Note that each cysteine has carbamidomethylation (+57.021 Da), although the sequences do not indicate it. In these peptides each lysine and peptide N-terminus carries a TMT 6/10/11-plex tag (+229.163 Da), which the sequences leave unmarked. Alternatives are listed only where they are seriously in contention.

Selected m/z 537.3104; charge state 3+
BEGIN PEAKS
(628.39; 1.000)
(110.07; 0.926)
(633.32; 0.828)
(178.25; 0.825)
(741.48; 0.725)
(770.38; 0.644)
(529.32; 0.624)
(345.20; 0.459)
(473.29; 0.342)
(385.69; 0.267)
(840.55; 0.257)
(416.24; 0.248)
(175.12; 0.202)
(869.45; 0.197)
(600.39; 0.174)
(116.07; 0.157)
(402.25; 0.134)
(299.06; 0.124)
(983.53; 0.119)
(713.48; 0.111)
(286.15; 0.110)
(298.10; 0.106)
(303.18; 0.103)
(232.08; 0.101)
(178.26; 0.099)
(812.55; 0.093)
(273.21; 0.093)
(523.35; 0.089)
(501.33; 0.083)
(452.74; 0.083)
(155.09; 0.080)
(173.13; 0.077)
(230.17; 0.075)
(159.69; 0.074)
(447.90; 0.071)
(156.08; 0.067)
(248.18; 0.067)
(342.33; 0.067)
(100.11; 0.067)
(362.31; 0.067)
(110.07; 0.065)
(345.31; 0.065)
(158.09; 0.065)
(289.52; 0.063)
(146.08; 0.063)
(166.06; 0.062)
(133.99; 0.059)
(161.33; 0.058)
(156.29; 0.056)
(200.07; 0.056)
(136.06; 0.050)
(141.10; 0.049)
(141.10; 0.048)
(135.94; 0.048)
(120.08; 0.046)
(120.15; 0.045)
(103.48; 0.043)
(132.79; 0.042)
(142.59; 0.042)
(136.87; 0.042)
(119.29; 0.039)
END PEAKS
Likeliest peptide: DALVLVHCAVGAR
Confidence: very high
Other contenders: none
Molecular formula: C67[13C]4H121N20[15N]O19S
Monoisotopic mass: 1608.8973 Da
Intensity explained: 71%
Bond coverage: 11 of 12
Protein: Rhodanese domain protein (Dhaf_1513, B8FP40)
Location: 252-264
Organism: Desulfitobacterium hafniense
Peak annotations: b4 (628.39) | Imm-H (110.07) | y6 (633.32) | b5 (741.48) | y7 (770.38) | b3 (529.32) | b1 (345.20) | y5 (473.29) | y7 2+ (385.69) | b6 (840.55) | b2 (416.24) | y1 (175.12) | y8 (869.45) | a4 (600.39) | y4 (402.25) | a5 (713.48) | y3-NH3 (286.15) | internal HC (298.10) | y3 (303.18) | internal CA (232.08) | a6 (812.55) | a3 (501.33) | tag ion (230.17) | y1-NH3 (158.09)

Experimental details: The sample originates from Desulfitobacterium hafniense DCB-2. Desulfitobacterium hafniense strain DCB-2 was grown in six conditions (pyruvate fermentation and five respiratory combinations of electron donors: pyruvate, lactate, H2; and acceptors: fumarate, the organohalide 3-chloro-4-hydroxyphenylacetate) to identify proteins linked to each energy metabolism. Triplicate cultures (18 samples) were split over two TMT10plex sets with a pooled bridge channel, each set fractionated into 12 OFF-Gel fractions. The sample: strain: DCB-2; material: cells; extract: OFF-Gel peptide fraction; fraction: 10. Proteins were proteolysed with trypsin. Measured on Orbitrap Fusion Lumos (HCD).